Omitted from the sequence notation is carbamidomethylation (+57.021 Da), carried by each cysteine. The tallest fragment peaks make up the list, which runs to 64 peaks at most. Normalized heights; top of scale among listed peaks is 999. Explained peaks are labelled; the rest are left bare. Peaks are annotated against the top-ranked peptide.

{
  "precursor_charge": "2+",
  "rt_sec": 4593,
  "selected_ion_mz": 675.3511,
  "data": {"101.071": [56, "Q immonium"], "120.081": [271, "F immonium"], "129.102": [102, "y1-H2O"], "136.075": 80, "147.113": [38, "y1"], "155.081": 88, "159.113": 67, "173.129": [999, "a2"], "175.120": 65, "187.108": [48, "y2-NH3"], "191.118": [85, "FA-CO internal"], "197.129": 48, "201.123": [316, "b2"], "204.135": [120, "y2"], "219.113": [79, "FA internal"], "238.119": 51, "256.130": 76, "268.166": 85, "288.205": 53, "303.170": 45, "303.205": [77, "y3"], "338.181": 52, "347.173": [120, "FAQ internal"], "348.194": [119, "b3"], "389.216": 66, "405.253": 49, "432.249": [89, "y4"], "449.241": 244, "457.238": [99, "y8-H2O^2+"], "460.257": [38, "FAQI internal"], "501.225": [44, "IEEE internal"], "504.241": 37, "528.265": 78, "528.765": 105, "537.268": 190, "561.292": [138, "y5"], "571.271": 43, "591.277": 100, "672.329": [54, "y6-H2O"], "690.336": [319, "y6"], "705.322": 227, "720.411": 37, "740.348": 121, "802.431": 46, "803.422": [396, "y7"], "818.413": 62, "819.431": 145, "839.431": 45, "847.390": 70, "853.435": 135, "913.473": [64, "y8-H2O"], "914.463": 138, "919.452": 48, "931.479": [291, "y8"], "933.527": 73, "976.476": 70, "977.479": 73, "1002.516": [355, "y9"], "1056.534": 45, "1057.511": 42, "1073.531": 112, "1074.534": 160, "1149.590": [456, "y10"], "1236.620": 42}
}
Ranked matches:
1. TVFAQIEEEVGK (confidence 99%)
Monoisotopic mass: 1348.6874 Da | Mass error: +0.1 ppm | Intensity explained: 59% | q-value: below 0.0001 | From protein: protein disulfide-isomerase (KIW84_064444, A0A9D4WBQ9) | Location: 290-301 | Organism: Pisum sativum | Precursor neutral mass: 1348.688 Da

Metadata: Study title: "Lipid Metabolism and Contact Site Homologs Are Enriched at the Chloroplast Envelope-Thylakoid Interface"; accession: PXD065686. The sample is from Lathyrus oleraceus. Experimental condition: material: chloroplast membrane fraction; extract: sucrose gradient membrane fraction, in-gel tryptic digest. Protein cleavage by trypsin. The spectra were recorded on Orbitrap Eclipse.